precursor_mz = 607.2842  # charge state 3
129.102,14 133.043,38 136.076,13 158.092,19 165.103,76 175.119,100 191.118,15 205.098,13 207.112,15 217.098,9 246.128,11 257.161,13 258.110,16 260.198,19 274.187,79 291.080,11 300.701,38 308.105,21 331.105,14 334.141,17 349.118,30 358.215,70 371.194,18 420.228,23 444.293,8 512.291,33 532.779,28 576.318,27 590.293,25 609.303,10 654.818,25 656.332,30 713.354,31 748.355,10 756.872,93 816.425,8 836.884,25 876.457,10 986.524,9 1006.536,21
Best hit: FC(+57.02)SNC(+57.02)GAPLRGGAPAER (0.70); or FC(+57.02)SNC(+57.02)GAPLRGGAAPER (0.20)
Peak assignments (best match):
133.043: immonium C(cam)
158.092: y1-NH3
175.119: y1
308.105: b2
512.291: y10^2
576.318: y12^2
656.332: y13^2
713.354: y14^2
748.355: y15-NH3^2
756.872: y15^2
836.884: y16^2
1006.536: y10-NH3

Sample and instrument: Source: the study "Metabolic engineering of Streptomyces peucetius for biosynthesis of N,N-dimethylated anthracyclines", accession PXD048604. organism=Streptomyces peucetius subsp. caesius. Protease: trypsin. Acquired on Q Exactive HF with HCD.